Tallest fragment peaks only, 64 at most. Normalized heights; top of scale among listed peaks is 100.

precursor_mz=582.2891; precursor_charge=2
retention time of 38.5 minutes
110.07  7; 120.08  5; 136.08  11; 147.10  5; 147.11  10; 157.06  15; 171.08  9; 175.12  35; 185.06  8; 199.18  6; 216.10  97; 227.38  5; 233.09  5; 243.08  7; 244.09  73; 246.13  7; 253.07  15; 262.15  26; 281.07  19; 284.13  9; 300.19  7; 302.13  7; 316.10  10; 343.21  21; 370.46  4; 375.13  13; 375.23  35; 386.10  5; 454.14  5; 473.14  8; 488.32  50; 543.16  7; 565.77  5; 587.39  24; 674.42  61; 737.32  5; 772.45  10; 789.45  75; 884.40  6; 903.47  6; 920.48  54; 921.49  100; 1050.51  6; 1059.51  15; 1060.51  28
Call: NEMDSVIISR
Posterior probability: 99%
Formula: C47H82N14O18S
Share of listed intensity explained: 62%
Bond coverage: 8 of 9
From protein: Protein PALS1 (PALS1, Q8N3R9)
Neutral mass: 1162.564 Da
Fragment matches:
* 175.12 = y1
* 262.15 = y2
* 375.23 = y3
* 488.32 = y4
* 587.39 = y5
* 674.42 = y6
* 789.45 = y7
* 920.48 = y8
* 244.09 = b2
* 375.13 = b3
* 903.47 = y8-NH3
* 473.14 = b4-NH3
* 216.10 = a2
* 284.13 = internal-DSV-H2O
* 300.19 = internal-SVI
* 302.13 = internal-DSV

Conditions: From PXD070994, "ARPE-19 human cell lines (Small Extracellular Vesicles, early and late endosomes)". Species sampled: Homo sapiens. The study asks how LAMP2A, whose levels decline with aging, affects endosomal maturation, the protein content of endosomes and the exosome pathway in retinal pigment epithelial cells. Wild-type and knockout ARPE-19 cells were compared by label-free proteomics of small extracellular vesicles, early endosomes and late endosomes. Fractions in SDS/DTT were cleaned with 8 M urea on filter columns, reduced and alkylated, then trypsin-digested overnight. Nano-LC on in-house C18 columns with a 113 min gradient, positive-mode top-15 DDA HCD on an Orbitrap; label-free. Conditions of this sample: strain: ARPE-19; material: late endosomes; genotype: wild type. Protease used: trypsin. Instrument = Q Exactive HF.